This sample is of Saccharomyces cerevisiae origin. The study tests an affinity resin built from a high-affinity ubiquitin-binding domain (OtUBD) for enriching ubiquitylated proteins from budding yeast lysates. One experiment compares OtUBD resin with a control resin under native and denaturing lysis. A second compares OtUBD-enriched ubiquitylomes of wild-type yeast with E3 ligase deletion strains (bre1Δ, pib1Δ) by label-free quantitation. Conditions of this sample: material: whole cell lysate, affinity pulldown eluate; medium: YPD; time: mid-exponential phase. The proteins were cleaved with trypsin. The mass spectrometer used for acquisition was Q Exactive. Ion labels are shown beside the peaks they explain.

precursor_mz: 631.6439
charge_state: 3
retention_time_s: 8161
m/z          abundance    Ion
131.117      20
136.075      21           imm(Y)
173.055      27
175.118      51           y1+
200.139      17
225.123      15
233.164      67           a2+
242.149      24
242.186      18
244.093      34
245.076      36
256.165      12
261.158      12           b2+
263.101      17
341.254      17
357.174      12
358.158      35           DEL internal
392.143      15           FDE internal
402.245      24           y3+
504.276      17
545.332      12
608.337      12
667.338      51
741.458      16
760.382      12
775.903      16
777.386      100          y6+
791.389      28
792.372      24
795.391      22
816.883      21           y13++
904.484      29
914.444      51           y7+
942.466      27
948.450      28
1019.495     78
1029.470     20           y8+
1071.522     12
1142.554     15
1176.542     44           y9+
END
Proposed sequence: LFDELVFDHPYDQVR
Estimated probability: 0.99
Formula: C88H125N21O26 | Calculated monoisotopic mass: 1891.9105 Da | Mass error: -0.3 ppm | Backbone bonds with an ion: 7 of 14 | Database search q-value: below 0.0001 | Taxon: Saccharomyces cerevisiae | Stretches of unproven order: L1-F2, D3-V6, P10-D12, Q13-V14